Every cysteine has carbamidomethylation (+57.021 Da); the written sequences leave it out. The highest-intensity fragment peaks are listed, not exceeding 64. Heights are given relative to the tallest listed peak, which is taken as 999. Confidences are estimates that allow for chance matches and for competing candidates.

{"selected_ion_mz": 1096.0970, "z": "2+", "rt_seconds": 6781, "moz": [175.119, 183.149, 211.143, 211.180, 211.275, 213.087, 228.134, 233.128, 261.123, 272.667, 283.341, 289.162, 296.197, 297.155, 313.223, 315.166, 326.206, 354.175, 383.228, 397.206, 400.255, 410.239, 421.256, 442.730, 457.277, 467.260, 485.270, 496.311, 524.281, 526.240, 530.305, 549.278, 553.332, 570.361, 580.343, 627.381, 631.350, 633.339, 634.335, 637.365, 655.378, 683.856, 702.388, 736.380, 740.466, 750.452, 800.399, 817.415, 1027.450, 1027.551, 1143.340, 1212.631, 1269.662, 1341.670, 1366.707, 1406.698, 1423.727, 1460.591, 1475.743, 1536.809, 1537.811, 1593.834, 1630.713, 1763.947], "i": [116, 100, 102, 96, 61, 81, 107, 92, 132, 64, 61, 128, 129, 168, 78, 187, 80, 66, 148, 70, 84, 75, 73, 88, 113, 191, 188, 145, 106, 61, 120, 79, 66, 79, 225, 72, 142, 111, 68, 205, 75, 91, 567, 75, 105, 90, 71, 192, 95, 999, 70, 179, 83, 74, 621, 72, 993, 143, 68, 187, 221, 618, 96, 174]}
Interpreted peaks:
y1	175.119
int PI-CO	183.149
int PI	211.143
int LN	228.134
y2	289.162
b4-H2O	297.155
b4	315.166
int PIDA	397.206
b5-H2O	410.239
a6	457.277
b6-H2O	467.260
b6	485.270
y4	530.305
b7-H2O	580.343
a8	627.381
y5	631.350
b8-H2O	637.365
b8	655.378
y13++	683.856
y6	702.388
b9-H2O	750.452
y7	817.415
y9	1027.551
y11	1212.631
y12	1269.662
y13	1366.707
y14-NH3	1406.698
y14	1423.727
y15	1536.809
y15 iso1	1537.811
y16	1593.834
y18	1763.947
ID: GLSGIGLGLGPGGQPIDATQLNR
Confidence: 0.99
Other candidates: none
Molecular formula: C94H159N29O31
Calculated mass: 2190.1757 Da
Precursor error: +1.7 ppm
Backbone bonds with an ion: 16 of 22
Source protein: RRM domain-containing protein (hnrnpm, A0A8C4EA80)
Position in protein: 317-339
Protein's organism: Dicentrarchus labrax
Neutral mass: 2190.179 Da
Order taken from the database: G1-G4, G13-Q14, P15-I16, Q20-L21

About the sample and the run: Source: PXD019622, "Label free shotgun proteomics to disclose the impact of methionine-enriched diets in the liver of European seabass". Material from Dicentrarchus labrax was analysed. Sample details: material: liver; time: 85 days of feeding. Enzymatic digestion was performed using trypsin. MS used: Q Exactive.